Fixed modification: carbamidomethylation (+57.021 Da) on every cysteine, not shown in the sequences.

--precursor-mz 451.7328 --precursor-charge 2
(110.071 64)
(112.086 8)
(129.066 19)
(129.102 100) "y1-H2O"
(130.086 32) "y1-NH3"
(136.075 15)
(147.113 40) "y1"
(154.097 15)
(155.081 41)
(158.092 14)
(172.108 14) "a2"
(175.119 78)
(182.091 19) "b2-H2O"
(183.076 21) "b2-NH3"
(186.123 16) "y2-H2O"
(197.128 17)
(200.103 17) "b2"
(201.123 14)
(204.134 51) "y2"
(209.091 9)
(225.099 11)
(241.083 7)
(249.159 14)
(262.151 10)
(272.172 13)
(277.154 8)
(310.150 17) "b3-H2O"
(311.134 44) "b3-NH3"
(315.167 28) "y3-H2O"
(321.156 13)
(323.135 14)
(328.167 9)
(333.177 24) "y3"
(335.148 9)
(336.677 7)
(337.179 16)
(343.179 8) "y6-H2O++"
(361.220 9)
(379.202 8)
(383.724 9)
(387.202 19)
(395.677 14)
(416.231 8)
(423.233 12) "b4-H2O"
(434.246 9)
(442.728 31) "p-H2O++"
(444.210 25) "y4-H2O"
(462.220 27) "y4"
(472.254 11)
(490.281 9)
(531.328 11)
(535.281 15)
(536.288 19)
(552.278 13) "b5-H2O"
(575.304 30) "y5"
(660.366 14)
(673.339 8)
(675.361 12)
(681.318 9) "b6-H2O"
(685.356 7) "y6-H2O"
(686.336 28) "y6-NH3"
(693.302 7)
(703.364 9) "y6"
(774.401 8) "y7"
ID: QAQLEEGK [secure, 99%]
PTMs: none | Formula: C37H63N11O15 | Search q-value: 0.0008 | Observed mass: 901.451 Da | Residues whose order the peaks leave open: none

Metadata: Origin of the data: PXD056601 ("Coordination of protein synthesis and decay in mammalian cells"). The sample under study is from Mus musculus. The study asks how changes in global protein synthesis rates alter protein degradation and dilution rates in mammalian cells. It combines live-cell imaging and modelling with label-free proteomics of mouse fibroblasts (NIH/3T3) and mouse embryonic stem cells (CGR8) treated with cycloheximide or DMSO vehicle. The protease here was trypsin. Acquisition details: instrument Orbitrap Exploris 480, fragmentation HCD.